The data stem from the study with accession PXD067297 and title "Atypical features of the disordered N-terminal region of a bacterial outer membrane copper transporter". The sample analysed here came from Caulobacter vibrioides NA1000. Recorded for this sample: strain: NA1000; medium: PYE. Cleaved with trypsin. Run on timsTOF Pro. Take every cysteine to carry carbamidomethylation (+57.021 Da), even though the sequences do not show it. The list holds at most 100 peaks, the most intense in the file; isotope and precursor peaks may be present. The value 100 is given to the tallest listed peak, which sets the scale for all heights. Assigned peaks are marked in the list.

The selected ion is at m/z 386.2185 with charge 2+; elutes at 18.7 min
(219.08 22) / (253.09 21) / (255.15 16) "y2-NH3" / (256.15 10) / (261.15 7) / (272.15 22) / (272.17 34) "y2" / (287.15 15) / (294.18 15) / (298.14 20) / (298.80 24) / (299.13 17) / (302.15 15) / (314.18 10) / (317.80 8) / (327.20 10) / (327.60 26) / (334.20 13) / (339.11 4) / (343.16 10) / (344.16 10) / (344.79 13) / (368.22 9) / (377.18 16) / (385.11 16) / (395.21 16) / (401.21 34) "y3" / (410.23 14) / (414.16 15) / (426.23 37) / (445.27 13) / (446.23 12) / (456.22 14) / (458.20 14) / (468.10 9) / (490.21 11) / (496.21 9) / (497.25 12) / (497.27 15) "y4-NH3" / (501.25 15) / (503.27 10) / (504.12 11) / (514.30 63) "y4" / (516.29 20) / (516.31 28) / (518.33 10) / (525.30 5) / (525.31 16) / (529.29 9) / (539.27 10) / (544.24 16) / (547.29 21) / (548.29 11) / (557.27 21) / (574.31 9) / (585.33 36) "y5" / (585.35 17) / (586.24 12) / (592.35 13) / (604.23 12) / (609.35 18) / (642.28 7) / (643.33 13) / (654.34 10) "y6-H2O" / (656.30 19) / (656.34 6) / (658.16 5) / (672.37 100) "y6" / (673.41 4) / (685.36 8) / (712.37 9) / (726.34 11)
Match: VSALEPR
Confidence: 99%
Formula: C33H58N10O11
Mass error: -8.0 ppm
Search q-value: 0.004
Protein: Tetratricopeptide repeat family protein (CCNA_03228, A0A0H3CBU7)
Position in protein: 105-111